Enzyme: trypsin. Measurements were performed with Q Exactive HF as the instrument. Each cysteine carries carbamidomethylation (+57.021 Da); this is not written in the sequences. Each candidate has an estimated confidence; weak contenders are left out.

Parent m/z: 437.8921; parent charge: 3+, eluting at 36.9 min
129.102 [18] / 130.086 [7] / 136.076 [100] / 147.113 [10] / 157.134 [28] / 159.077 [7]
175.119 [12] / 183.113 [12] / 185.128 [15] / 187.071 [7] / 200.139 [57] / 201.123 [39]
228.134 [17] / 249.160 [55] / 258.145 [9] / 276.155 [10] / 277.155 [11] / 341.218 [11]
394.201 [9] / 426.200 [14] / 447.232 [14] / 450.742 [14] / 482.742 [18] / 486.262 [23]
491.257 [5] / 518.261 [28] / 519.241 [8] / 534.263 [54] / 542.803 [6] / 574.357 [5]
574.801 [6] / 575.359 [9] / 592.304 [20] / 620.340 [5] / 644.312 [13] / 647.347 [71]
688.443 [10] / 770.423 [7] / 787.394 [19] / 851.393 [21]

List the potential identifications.
YLALGM(+15.99)KNEEK - confident

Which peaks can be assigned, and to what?
- immonium Y, 136.076
- a2, 249.160
- y9(2+), 518.261
- int. LA-CO, 157.134
- y9-CH4SO(2+), 486.262
- y7, 851.393
- y7-CH4SO, 787.394
- y8(2+), 482.742
- y1-H2O, 129.102
- int. LA, 185.128
- y7(2+), 426.200
- y8-CH4SO(2+), 450.742
- b2, 277.155
- y1, 147.113
- y2, 276.155
- y7-CH4SO(2+), 394.201
- y2-H2O, 258.145
- y4, 519.241
- y1-NH3, 130.086
- y10(2+), 574.801
- y10-CH4SO(2+), 542.803
Likely co-fragmented peptide: NLLSSANR, 2+, precursor 437.74. Ions: y1 175.119, b2 228.134, b3 341.218, y4 447.232, y5 534.263, y6 647.347